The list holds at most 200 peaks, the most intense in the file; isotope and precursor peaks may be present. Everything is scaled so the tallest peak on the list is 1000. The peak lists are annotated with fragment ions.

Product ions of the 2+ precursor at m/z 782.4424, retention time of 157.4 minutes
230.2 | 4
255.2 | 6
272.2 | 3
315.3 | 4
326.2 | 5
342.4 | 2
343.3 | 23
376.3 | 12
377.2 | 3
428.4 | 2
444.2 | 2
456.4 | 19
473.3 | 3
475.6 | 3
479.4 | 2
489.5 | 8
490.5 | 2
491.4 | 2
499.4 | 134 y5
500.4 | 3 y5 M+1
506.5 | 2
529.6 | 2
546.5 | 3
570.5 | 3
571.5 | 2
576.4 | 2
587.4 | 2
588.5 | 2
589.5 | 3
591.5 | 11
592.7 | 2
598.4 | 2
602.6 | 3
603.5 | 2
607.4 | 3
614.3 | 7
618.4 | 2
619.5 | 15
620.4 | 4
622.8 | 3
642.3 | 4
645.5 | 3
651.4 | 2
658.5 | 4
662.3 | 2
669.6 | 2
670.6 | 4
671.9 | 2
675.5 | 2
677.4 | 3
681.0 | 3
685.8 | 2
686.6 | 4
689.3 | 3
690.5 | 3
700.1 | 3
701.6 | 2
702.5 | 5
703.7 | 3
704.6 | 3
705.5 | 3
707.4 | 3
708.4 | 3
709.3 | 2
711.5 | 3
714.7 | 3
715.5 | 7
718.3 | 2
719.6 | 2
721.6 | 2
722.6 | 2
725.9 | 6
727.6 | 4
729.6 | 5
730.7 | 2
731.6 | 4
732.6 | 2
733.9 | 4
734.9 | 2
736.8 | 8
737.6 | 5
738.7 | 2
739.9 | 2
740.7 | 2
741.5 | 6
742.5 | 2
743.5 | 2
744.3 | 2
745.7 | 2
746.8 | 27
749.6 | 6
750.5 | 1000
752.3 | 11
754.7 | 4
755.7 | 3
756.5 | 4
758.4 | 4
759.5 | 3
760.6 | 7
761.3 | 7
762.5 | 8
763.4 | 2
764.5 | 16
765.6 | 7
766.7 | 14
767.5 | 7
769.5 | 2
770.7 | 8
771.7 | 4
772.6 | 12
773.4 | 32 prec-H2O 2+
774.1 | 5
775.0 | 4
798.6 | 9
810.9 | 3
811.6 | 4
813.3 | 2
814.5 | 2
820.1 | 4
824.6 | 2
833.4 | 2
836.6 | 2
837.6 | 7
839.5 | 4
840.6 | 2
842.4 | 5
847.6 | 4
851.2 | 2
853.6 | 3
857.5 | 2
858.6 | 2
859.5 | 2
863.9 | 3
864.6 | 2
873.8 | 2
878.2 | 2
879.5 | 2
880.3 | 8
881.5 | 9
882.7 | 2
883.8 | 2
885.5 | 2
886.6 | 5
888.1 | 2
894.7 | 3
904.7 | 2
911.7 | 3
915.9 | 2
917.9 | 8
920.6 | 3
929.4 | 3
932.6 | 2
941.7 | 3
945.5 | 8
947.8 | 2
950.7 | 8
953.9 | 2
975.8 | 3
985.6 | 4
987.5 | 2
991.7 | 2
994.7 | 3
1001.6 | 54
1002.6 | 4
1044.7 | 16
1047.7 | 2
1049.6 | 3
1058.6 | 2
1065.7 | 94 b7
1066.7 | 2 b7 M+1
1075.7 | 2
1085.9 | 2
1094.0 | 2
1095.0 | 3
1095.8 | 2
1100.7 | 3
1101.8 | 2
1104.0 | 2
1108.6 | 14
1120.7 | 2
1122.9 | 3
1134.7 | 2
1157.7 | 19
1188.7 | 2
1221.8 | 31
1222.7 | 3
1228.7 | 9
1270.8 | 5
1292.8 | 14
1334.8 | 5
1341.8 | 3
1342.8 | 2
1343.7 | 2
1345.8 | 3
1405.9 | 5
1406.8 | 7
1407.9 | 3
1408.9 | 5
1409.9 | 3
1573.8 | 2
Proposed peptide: (+229.16)-LLYM(+15.99)AIDGVAPR
Match confidence: firm, 99%
Mods: a TMT 6/10/11-plex tag on the N-terminus and oxidation on M4
Calculated mass: 1562.8693 Da
Intensity explained: 12%
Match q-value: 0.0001
Residues whose order the peaks leave open: L1-D7, G8-R12

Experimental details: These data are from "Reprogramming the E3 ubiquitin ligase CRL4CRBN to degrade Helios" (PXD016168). Species sampled: Homo sapiens. Conditions of this sample: run type: fraction series; strain: Jurkat; material: cells; health: T-cell acute lymphoblastic leukemia cell line; time: 4 hours; tmt channels: vehicle (DMSO) x3, ALV1 1 µM, ALV2 1 µM; fraction: 21. The protease here was trypsin. Instrument used: Orbitrap Fusion Lumos. Fragmentation used: CID. Fragment m/z values are accurate only to about 0.5.